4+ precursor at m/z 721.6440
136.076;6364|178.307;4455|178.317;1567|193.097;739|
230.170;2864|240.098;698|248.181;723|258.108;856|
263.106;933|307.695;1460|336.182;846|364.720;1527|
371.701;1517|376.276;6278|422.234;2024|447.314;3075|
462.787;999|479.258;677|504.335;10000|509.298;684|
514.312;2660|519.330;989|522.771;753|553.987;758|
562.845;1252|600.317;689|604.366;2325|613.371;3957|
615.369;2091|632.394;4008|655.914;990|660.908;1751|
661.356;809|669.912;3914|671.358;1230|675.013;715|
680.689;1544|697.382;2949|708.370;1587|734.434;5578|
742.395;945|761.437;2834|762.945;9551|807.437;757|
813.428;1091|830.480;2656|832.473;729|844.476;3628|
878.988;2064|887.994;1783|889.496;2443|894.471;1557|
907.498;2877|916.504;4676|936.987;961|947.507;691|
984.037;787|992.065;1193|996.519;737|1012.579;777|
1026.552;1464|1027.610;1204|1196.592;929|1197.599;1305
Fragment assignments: y3 (504.335), b10 2+ (762.945), Imm-Y (136.076), y1 (376.276), b9 2+ (734.434), b13 2+ (916.504), y4 (632.394), b7 2+ (613.371), b8 2+ (669.912), b11 2+ (844.476), y2 (447.314), b13-H2O 2+ (907.498), whole tag (230.170), y5 (761.437), y7 (889.496), b7-H2O 2+ (604.366), y4-NH3 (615.369), b12-H2O 2+ (878.988), b12 2+ (887.994), b8-H2O 2+ (660.908), b15 2+ (1026.552), b6 2+ (562.845), b4 2+ (462.787), b5 2+ (519.330), int EQ (258.108), y6 (832.473), int EQ-H2O (240.098)
Peptide call: [TMT6plex]-K[TMT6plex]AHELSTIEGYSGYGAEQGAK[TMT6plex] - very strong, 99%
Matched intensity: 65% | Bonds covered: 17 of 20 | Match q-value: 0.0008 | Observed mass: 2882.547 Da

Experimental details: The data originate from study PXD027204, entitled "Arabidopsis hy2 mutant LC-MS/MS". Species: Arabidopsis thaliana. Sample conditions: strain: Col-4; material: seedlings; genotype: wild type; medium: half-strength Murashige and Skoog, 1% sucrose, agar; fraction: 5. Enzyme used for proteolysis: trypsin. Precursors were fragmented using HCD; instrument: Orbitrap Fusion Lumos.